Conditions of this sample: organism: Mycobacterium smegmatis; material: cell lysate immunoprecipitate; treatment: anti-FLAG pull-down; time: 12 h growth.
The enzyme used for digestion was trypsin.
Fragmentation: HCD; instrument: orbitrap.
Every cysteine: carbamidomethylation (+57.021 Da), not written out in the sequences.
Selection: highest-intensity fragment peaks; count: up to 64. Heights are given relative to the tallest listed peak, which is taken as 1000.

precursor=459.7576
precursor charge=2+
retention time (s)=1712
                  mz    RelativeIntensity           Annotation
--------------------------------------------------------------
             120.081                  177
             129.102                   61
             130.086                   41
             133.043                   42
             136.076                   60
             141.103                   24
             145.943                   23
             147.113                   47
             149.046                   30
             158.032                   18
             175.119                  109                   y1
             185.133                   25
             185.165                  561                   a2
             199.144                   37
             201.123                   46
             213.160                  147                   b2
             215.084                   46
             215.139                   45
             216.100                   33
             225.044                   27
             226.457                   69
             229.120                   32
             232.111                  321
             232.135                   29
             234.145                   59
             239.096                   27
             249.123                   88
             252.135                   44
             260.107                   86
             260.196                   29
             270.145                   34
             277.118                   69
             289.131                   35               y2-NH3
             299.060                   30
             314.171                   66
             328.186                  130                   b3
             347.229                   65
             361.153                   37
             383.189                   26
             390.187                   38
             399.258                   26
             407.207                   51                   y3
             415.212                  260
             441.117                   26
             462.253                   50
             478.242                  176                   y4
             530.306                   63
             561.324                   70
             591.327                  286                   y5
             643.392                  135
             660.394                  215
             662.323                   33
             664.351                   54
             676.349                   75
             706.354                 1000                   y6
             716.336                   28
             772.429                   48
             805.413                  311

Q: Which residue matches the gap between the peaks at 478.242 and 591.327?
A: They sit 113.085 apart, and that matches leucine or isoleucine (L/I) (residue mass 113.084).

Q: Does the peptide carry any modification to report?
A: The answer is no.

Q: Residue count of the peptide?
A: The peptide has 8 residues.

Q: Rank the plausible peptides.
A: IVDLATMR
Assignment confidence: 0.99

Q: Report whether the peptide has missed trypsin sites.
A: It has none.

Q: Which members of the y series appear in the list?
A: y1, y3, y4, y5 and y6.

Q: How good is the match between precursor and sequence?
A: The theoretical value, m/z 459.7575, yields a relative error of +0.2 ppm.